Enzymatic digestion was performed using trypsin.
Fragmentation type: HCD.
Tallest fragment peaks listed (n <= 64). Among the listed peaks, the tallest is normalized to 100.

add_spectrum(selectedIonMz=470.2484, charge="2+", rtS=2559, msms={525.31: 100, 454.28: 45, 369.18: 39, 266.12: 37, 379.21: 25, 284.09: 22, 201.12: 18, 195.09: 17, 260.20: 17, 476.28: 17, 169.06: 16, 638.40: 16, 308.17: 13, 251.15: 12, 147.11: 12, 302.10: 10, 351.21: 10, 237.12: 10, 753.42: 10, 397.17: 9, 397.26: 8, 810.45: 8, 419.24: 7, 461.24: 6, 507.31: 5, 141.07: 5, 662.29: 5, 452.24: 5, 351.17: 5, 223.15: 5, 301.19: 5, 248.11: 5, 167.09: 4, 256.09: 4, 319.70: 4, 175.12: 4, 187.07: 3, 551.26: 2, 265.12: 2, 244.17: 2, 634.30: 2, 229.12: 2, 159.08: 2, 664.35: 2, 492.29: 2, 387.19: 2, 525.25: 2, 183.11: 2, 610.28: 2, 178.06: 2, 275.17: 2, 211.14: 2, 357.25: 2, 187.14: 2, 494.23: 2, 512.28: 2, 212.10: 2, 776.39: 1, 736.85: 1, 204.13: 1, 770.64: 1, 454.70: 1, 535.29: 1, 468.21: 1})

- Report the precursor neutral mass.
  Mass (neutral) 938.482 Da, computed as (m/z − 1.00728) × 2.

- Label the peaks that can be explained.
  147.11 -> y1+, 159.08 -> a2+, 167.09 -> int GH-CO, 169.06 -> b2-H2O+, 187.07 -> b2+, 195.09 -> int GH, 201.12 -> int DI-CO, 223.15 -> int HL-CO, 229.12 -> int DI, 251.15 -> int HL, 260.20 -> y2+, 266.12 -> int AGH, 284.09 -> b3-H2O+, 302.10 -> b3+, 308.17 -> int GHL, 319.70 -> y6++, 379.21 -> int IAGH, 397.17 -> b4-H2O+, 397.26 -> y3+, 454.28 -> y4+, 461.24 -> parent-H2O++, 468.21 -> b5-H2O+, 525.31 -> y5+, 638.40 -> y6+, 662.29 -> b7-H2O+, 753.42 -> y7+, 810.45 -> y8+

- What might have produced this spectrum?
  #1 EGDIAGHLK, 99%

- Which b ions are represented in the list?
  b2 and b3.

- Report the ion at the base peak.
  The annotation at m/z 525.31 is y5+, which stands for the last 5 residues (AGHLK), charge 1+.

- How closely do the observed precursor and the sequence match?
  m/z (calc) = 470.2483; error = +0.1 ppm.

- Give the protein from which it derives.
  Peptidase S41 (AZI85_01970, A0A150WW97, Bdellovibrio bacteriovorus), residues 385 to 393 (not unique: other genes encoding it, 3).